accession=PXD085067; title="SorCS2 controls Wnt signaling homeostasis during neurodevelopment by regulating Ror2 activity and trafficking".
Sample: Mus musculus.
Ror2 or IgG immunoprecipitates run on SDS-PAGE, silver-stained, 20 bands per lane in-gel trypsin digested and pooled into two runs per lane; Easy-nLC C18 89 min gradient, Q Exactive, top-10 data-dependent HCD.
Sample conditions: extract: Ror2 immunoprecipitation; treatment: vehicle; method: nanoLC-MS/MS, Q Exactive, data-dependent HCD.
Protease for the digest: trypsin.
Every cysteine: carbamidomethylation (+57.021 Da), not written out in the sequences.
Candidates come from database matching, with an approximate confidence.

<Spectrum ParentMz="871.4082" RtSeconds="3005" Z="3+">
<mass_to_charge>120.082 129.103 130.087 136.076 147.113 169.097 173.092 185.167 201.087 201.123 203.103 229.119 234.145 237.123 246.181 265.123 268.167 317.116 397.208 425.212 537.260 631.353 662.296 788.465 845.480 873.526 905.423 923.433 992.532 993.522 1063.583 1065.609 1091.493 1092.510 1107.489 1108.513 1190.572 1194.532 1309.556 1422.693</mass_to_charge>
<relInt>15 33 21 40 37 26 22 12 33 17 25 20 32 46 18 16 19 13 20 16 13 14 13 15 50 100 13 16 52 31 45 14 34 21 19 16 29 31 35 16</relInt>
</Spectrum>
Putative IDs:
1. AEDNYKTTPAVLDSDGSYFLYN(+0.98)K (0.90)
Modifications: deamidation on N22 | Share of listed intensity explained: 35% | Observed mass: 2611.203 Da
What each peak is: 120.082 = Imm-F, 129.103 = y1-18, 130.087 = y1-17, 136.076 = Imm-Y, 147.113 = y1, 173.092 = a2, 201.087 = b2, 268.167 = internal PAV, 1091.493 = b10, 1107.489 = y9, 1190.572 = b11, 1194.532 = y10, 1309.556 = y11